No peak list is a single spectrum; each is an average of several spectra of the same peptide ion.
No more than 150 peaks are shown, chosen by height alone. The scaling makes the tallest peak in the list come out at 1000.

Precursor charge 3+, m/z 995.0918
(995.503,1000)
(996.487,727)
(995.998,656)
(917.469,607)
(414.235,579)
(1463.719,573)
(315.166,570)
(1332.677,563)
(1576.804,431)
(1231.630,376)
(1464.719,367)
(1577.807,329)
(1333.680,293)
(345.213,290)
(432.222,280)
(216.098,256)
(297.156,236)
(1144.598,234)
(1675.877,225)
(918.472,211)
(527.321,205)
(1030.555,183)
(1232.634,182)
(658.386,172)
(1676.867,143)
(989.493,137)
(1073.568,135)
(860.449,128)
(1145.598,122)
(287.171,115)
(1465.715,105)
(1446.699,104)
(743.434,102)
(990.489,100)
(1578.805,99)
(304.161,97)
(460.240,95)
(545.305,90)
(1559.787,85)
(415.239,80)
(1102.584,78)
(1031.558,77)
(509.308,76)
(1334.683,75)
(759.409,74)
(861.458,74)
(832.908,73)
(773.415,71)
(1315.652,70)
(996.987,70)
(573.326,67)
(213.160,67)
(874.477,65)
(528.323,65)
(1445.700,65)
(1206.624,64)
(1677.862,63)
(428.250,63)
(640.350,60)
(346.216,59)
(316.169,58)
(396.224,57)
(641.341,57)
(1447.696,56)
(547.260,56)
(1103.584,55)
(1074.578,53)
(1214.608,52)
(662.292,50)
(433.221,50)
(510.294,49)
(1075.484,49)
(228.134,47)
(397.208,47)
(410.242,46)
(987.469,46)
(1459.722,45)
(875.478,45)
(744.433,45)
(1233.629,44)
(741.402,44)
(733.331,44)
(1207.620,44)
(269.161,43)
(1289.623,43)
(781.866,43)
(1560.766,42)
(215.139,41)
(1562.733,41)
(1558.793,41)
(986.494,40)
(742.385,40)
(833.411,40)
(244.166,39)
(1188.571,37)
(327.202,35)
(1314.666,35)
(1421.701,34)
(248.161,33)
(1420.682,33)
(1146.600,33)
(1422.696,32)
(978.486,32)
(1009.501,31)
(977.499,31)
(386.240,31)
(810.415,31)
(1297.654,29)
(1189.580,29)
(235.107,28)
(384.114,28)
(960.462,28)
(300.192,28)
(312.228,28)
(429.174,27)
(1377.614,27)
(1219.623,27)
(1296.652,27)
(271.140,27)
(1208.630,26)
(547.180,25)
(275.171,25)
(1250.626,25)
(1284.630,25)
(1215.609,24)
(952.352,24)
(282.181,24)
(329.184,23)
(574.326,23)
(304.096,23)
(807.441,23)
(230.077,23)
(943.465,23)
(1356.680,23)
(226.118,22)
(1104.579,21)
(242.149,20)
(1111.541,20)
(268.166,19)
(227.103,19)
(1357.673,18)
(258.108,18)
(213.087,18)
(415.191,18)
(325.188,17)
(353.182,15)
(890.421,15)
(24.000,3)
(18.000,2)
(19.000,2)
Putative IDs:
* GGDGNYGYN(deam)AATEEYGNM(ox)IDMGILDPTK	50%
* GGDGN(deam)YGYNAATEEYGNM(ox)IDMGILDPTK	30%
* GGDGNYGYNAATEEYGN(deam)M(ox)IDMGILDPTK	10%
Taxon: Escherichia coli
Annotated peaks (first sequence): b3 230.077, y2 248.161, y5²⁺ 287.171, y3-H2O 327.202, y3 345.213, y3 iso1 346.216, b5-NH3 384.114, y4 460.240, b6-NH3 547.180, y5 573.326, y5 iso1 574.326, y7 743.434, y7 iso1 744.433, y8 874.477, y8 iso1 875.478, b10-H2O 952.352, y9 989.493, y9 iso1 990.489, y10 1102.584, y10 iso1 1103.584, y10 iso2 1104.579, y11-H2O 1231.630, y11-H2O iso1 1232.634, y11-H2O iso2 1233.629, y13-CH4SO 1356.680, y13-CH4SO iso1 1357.673, y25²⁺ 1377.614, y13 1420.682, y13 iso1 1421.701, y13 iso2 1422.696

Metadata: Species sampled: Escherichia coli. Precursor fragmentation: HCD.